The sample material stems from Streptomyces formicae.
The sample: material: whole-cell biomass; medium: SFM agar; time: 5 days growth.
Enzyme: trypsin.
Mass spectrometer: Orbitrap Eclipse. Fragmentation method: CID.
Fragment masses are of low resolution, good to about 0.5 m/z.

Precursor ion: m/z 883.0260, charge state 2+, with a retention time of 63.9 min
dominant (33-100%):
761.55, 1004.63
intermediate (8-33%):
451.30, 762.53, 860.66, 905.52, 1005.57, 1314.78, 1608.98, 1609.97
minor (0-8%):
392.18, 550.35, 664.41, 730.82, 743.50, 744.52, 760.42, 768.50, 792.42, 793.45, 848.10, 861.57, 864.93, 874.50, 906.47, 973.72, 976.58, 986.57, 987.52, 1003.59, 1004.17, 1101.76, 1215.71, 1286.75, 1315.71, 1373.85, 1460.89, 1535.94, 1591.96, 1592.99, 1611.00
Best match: [TMTpro]-SGTNQLVPNVK[TMTpro]
Probability correct: 99%
Alternatives: nothing close
Modified residues: a TMTpro tag on the N-terminus and a TMTpro tag on K11
Chemical formula: C65[13C]14H135N17[15N]4O23
Calculated monoisotopic mass: 1764.0391 Da
Mass error: -0.9 ppm
Bond coverage: 5 of 10
Order taken from the database: G2-Q5, P8-V10
Interpreted peaks: y1 = 451.30, y4-H2O = 743.50, y4-NH3 = 744.52, y4 = 761.55, y4 M+1 = 762.53, b5 = 792.42, b5 M+1 = 793.45, y5 = 860.66, y5 M+1 = 861.57, b6 = 905.52, b6 M+1 = 906.47, y6 = 973.72, a7 = 976.58, b7-H2O = 986.57, b7-NH3 = 987.52, b7 = 1004.63, b7 M+1 = 1005.57, b10 = 1314.78, b10 M+1 = 1315.71, y10 = 1373.85